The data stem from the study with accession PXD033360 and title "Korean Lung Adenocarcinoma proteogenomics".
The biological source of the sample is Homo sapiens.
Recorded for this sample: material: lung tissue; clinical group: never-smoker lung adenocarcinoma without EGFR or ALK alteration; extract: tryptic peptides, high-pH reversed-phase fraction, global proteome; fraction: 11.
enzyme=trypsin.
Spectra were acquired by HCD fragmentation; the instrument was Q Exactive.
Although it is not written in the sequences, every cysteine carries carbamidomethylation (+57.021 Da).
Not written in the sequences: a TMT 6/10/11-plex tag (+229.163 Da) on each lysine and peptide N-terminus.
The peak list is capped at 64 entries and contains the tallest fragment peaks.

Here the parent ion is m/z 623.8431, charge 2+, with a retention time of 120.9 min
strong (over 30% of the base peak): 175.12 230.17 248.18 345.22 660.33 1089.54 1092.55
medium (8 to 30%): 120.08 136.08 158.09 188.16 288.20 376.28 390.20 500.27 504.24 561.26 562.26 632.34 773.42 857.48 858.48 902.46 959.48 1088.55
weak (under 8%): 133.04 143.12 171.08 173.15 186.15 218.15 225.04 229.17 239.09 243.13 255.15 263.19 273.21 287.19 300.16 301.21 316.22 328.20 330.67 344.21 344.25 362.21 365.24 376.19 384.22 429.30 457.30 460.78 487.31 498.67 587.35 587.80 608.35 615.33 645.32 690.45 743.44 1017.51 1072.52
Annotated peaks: 175.12 = y1 +R, 288.20 = y2 +I, 345.22 = y3 +G, 587.35 = y5 +LE, 743.44 = y7 +GV, 857.48 = y8 +N, 390.20 = b1 +C, 504.24 = b2 +N, 561.26 = b3 +G, 660.33 = b4 +V, 773.42 = b5 +L, 902.46 = b6 +E, 959.48 = b7 +G, 158.09 = y1-NH3, 328.20 = y3-NH3, 362.21 = a1, 632.34 = a4, 615.33 = precursor-NH3 2+, 300.16 = internal LEG, 384.22 = internal NGVL, 133.04 = imm. C(cam), 230.17 = intact tag
Candidates:
1. CNGVLEGIR [very high, 99%]
Modified residues: only the fixed ones | Molecular formula: C49[13C]4H92N15[15N]O16S | Error: +1.1 ppm | Share of listed intensity explained: 55% | Backbone bonds with an ion: 8 of 8 | Neutral mass: 1245.672 Da | Stretches of unproven order: none